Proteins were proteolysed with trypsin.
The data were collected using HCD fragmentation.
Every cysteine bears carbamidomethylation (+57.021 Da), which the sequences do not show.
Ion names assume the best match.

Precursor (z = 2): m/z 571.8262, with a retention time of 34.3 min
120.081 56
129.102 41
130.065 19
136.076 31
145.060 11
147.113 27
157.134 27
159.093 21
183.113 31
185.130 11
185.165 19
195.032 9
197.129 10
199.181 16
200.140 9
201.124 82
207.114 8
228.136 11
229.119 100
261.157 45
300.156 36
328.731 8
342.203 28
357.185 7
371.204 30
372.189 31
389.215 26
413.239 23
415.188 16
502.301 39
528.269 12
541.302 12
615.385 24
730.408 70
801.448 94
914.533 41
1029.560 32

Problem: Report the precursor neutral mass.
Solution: Take the m/z, subtract 1.00728, multiply what remains by 2, and you get 1141.638 Da.

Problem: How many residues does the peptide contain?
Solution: 10 residues long.

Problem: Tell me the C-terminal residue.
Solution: K (lysine).

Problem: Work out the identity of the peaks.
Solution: y1 (147.113), y2 (261.157), y3 (389.215), y4 (502.301), y5 (615.385), y6 (730.408), y7 (801.448), y8 (914.533), y9 (1029.560), b2 (229.119), b3 (342.203), b4 (413.239), b5 (528.269), y1-H2O (129.102), y3-H2O (371.204), y3-NH3 (372.189), a2 (201.124), int IA-CO (157.134), int IA (185.130), int DIA (300.156)

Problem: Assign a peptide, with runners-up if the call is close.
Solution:
- LDIADIIQNK, probability 99%

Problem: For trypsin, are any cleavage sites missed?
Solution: Zero.

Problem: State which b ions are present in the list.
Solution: b2, b3, b4 and b5.

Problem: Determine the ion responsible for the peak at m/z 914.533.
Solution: m/z 914.533 is assigned as y8, that is, the last 8 residues (IADIIQNK), charge 1+.

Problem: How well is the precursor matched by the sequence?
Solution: The calculated m/z comes out at 571.8244, for an error of +3.1 ppm.